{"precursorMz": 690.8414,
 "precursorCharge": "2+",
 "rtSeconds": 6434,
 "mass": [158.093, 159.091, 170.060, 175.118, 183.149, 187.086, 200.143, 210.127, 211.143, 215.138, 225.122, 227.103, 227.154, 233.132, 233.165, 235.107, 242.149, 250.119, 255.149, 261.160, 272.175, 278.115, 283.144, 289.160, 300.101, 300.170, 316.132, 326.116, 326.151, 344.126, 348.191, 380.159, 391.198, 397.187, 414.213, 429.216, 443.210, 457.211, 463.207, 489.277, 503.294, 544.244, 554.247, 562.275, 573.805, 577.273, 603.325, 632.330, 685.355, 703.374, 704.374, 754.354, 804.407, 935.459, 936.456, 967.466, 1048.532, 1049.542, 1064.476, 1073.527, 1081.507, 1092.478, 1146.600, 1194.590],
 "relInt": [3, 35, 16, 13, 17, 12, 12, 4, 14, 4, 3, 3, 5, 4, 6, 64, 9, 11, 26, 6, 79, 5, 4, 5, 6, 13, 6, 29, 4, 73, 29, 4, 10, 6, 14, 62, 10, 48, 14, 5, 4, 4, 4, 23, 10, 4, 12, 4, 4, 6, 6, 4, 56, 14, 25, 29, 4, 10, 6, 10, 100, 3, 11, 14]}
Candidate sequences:
- WINYLEVNC[+71.0371]R [75%]
Annotation:
y1 175.12
y3 463.21
y4 562.28
y6 804.41
y7 967.47
y8 1081.51
y9 1194.59
b2 300.17
b3 414.21
b4 577.27
y1-17 158.09
y8-17 1064.48
b3-17 397.19
a2 272.18
internal INY 391.20
immonium W 159.09

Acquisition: Organism(s): Mus musculus. Sample conditions: strain: Pkd1 flox/flox; Pax8rtTA; TetOCre; material: primary kidney cell culture; extract: anti-Anks3 immunoprecipitate, 75 kDa gel band. Protease used: trypsin. MS used: Q Exactive Plus.